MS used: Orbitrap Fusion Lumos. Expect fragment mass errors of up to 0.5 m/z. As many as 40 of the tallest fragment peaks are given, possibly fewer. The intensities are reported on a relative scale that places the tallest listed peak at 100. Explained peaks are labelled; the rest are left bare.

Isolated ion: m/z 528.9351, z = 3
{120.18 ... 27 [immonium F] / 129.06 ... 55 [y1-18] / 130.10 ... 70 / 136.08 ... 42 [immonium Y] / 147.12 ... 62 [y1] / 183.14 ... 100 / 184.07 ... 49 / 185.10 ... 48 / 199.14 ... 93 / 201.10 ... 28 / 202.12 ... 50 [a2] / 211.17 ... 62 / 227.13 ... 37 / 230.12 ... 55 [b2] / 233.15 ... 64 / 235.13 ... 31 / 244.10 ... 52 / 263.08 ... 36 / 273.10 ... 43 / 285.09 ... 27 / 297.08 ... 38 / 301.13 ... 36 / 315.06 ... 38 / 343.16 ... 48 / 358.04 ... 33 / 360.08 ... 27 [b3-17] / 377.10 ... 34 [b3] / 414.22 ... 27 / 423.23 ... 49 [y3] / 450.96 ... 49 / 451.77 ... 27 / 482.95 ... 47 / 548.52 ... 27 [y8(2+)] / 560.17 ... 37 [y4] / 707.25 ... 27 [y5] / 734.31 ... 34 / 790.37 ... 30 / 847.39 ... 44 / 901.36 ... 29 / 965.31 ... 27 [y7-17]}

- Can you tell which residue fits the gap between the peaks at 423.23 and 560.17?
  Here the gap is 136.94, a match for histidine (H) with its residue mass of 137.06.

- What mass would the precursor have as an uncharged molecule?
  1583.783 Da, the result of (m/z minus 1.00728) times 3.

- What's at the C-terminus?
  The residue is lysine (K).

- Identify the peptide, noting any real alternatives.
  1. NDFLIQM(ox)FHYIK (confidence 99%)

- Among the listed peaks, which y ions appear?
  y1, y3, y4, y5 and y8.

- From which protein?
  Aspartoacylase (Aspa, Q8R3P0), residues 132 to 143.

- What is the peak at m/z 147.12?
  m/z 147.12: y1, the last residue (K), charge 1+.

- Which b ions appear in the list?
  b2 and b3.